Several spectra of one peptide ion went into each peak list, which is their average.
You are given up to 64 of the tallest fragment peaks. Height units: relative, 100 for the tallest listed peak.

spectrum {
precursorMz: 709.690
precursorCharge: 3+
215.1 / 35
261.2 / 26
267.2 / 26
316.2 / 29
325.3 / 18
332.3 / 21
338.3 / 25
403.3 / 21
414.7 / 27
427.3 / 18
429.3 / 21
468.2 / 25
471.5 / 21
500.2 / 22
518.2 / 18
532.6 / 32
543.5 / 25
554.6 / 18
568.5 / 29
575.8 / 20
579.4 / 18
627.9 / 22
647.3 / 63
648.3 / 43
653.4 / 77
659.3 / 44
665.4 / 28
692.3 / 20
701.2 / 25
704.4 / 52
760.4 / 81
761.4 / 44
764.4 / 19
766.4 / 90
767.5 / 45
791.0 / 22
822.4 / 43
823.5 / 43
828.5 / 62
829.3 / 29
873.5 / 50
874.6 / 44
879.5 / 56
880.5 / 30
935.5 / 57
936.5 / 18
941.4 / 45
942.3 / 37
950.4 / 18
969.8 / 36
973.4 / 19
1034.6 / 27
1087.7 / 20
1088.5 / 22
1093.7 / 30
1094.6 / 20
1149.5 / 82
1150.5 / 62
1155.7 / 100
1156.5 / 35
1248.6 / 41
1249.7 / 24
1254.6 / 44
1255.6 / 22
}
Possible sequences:
  KDEDGNYLVDVIL[+6.0201]DEAANK (0.99)
PTMs: a heavy SILAC label on L13 | Formula: C85[13C]6H145N23O35 | Monoisotopic mass: 2126.0475 Da | Intensity explained: 40% | Order not fixed by the main ion series: K1-N6, D14-E15, N18-K19
Identified fragments:
ion	m/z
y7	766.4
b10	1149.5
y12++	653.4
y6	647.3
b10 13C	1150.5
b8	935.5
y8	879.5
y7 13C	767.5
b6	659.3
b7	822.4
b11	1248.6
y10	1093.7
y8 13C	880.5
b9	1034.6
y2	261.2
b8++	468.2
b11 13C	1249.7
y4	403.3
y3	332.3
y10 13C	1094.6
b8 13C	936.5
b9++	518.2

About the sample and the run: Sampled organism(s): Escherichia coli. Fragmentation mode: HCD. The fragment scans are low resolution (about ±0.5 m/z).